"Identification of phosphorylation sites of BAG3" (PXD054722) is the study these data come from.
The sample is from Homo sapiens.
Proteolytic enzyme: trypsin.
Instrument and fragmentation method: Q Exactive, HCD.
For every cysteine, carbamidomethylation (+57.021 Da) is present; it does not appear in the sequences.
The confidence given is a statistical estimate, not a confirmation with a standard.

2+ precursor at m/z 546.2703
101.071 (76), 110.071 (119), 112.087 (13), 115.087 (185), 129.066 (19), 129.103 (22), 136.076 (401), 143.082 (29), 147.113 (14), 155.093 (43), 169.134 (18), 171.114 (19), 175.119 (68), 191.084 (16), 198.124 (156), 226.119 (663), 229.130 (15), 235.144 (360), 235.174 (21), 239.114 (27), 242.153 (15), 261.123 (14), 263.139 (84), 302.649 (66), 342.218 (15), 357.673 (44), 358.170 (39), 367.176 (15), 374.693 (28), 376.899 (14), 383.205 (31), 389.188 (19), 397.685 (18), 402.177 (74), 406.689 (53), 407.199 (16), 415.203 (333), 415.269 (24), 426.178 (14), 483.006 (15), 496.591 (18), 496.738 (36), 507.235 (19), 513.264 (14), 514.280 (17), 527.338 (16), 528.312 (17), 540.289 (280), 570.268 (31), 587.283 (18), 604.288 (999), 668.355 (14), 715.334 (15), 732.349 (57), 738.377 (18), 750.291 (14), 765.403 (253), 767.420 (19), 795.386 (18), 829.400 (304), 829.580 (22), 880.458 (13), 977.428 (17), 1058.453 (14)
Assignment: VYPQPGM[Oxidation]QR
Certainty: 99%
Mods: oxidation on M7
Elemental formula: C47H74N14O14S
Bond coverage: 6 of 8
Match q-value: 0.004
Protein match: BAG family molecular chaperone regulator 3 (BAG3, O95817)
Protein positions: 113-121
Protein's organism: Homo sapiens
Precursor neutral mass: 1090.526 Da
Order not shown by the fragments: G6-Q8
Marked peaks:
- 101.071: Imm-Q
- 112.087: Imm-R-NH3
- 136.076: Imm-Y
- 175.119: y1
- 198.124: internal PQ-CO
- 226.119: internal PQ
- 235.144: a2
- 261.123: internal YP
- 263.139: b2
- 302.649: y5^2+
- 383.205: y7-CH4SO^2+
- 406.689: y7-NH3^2+
- 415.203: y7^2+
- 496.738: y8^2+
- 507.235: y4
- 540.289: y5-CH4SO
- 604.288: y5
- 732.349: y6
- 765.403: y7-CH4SO
- 829.400: y7